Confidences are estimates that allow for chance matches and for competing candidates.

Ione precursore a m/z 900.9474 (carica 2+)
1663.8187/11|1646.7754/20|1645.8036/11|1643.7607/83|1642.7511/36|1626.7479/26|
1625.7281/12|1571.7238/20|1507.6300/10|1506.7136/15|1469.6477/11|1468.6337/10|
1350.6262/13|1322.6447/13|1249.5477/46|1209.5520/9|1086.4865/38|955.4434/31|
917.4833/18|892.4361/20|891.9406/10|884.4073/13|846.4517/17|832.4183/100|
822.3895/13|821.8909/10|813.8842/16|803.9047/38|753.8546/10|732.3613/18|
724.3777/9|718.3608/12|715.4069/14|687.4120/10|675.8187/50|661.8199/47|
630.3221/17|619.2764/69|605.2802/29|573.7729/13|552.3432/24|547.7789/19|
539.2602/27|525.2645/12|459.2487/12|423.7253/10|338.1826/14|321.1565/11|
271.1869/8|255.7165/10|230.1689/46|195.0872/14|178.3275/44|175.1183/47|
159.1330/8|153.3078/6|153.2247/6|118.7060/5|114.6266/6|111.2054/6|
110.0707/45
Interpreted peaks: 110.07: H immonium; 175.12: y1; 195.09: b2; 230.17: cleaved tag; 321.16: y2-NH3; 338.18: y2; 459.25: b6++; 539.26: b7++; 552.34: b3; 619.28: b8++; 675.82: b9++; 687.41: a4; 715.41: b4; 724.38: y5; 732.36: b10++; 803.90: y10++; 813.88: b11++; 832.42: y11++; 846.45: b5; 884.41: y6; 891.94: prec-H2O++; 892.44: prec-NH3++; 917.48: b6; 955.44: y7; 1086.49: y8; 1249.55: y9; 1350.63: b9; 1663.82: y11
Candidates, best first:
  HGK[TMT6plex]YMAC[Carbamidomethyl]C[Carbamidomethyl]LLYR [0.99]
Elemental formula: C76[13C]4H126N21[15N]O19S3
Theoretical neutral mass: 1799.8836 Da
Measured neutral mass: 1799.880 Da
Stretches of unproven order: none

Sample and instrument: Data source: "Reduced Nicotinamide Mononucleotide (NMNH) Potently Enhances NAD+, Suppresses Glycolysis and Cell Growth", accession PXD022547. Sample from Homo sapiens. The study tests whether reduced nicotinamide mononucleotide (NMNH) raises NAD+ and NADH more strongly than NMN and how it affects glycolysis, the TCA cycle and cell growth. Proteomics of human cultured cells treated with NMNH or control used TMT sixplex labelling, so each run holds a mix of conditions, apparently split into HPLC fractions. Conditions of this sample: material: cultured cells. The enzyme used for digestion was trypsin. Instrument = Orbitrap Fusion Lumos; fragmentation = HCD.